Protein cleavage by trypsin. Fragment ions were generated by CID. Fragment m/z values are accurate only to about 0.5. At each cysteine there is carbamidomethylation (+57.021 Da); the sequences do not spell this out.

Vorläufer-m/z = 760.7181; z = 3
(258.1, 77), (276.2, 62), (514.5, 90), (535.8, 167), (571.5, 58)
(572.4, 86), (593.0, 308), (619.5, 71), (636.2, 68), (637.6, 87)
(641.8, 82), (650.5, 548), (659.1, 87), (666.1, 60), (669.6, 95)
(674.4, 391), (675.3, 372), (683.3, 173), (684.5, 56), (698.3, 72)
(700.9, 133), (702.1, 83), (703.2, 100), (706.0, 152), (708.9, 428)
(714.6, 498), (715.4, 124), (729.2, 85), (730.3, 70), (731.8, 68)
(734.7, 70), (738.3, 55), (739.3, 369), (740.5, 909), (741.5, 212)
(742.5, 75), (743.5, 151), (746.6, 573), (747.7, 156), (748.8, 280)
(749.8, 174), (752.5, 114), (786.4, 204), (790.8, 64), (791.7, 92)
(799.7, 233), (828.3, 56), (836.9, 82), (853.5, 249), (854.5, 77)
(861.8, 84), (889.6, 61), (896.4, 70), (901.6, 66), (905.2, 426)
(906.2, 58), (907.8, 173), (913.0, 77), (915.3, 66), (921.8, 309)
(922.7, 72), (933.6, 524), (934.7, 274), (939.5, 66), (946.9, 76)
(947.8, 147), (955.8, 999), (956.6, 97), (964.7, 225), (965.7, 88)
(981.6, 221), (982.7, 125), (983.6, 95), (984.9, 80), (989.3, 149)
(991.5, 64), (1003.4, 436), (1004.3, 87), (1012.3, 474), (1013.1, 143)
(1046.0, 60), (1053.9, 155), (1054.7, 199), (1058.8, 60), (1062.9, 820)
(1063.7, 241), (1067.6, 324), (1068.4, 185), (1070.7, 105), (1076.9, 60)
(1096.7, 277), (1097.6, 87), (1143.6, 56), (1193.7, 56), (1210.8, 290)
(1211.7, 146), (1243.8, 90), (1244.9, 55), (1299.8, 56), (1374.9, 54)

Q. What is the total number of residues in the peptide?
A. Number of residues: 19.

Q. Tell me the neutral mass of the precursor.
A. 2279.132 Da = 3 × (m/z − 1.00728).

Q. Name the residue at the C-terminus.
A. That is lysine (K).

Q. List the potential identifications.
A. [Carbamyl]-ITLTSRAFHNDQLGPFYEK, 85%

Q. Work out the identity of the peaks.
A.
276.2  y2
683.3  y5
740.5  y6
853.5  y7
981.6  y8
1096.7  y9
1210.8  y10
674.4  y11^2+
861.8  y14^2+
905.2  y15^2+
955.8  y16^2+
637.6  y16^3+
1012.3  y17^2+
1062.9  y18^2+
708.9  y18^3+
786.4  b7
933.6  b8
1070.7  b9
535.8  b9^2+
593.0  b10^2+
1299.8  b11
650.5  b11^2+
714.6  b12^2+
799.7  b14^2+
921.8  b16^2+
1003.4  b17^2+
1067.6  b18^2+
684.5  y5 isotope
741.5  y6 isotope
854.5  y7 isotope
934.7  b8 isotope
982.7  y8 isotope
1097.6  y9 isotope
1211.7  y10 isotope